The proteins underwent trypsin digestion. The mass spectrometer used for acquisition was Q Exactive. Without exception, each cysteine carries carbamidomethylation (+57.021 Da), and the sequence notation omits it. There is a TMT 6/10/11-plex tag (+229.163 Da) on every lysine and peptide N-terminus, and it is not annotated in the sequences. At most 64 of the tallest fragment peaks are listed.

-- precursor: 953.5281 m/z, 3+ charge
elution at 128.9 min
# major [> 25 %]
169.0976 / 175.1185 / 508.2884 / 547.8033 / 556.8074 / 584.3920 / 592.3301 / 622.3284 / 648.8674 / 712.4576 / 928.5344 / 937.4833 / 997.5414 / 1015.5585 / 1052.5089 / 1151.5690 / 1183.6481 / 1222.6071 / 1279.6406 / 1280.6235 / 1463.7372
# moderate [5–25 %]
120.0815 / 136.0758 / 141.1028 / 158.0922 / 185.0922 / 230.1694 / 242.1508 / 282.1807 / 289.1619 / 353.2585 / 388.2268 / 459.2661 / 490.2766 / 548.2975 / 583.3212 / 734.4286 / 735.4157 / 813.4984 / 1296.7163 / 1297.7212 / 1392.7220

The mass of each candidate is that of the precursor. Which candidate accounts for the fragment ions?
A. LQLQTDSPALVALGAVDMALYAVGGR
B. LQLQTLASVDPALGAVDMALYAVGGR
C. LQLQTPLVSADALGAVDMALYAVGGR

Result: A, LQLQTDSPALVALGAVDMALYAVGGR. The number of matched b and y ions is 19 for A, 15 for B and 15 for C.

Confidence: 99%
Fragment annotation: 175.1185 -> y1 | 289.1619 -> y3 | 388.2268 -> y4 | 459.2661 -> y5 | 622.3284 -> y6 | 735.4157 -> y7 | 937.4833 -> y9 | 1052.5089 -> y10 | 1151.5690 -> y11 | 1222.6071 -> y12 | 1279.6406 -> y13 | 1392.7220 -> y14 | 584.3920 -> b3 | 712.4576 -> b4 | 813.4984 -> b5 | 928.5344 -> b6 | 1015.5585 -> b7 | 1183.6481 -> b9 | 1296.7163 -> b10 | 158.0922 -> y1-NH3 | 997.5414 -> b7-H2O | 141.1028 -> int. PA-CO | 169.0976 -> int. PA | 185.0922 -> int. SP | 242.1508 -> int. QL | 282.1807 -> int. PAL | 136.0758 -> Imm-Y | 230.1694 -> tag ion | 1297.7212 -> b10 isotope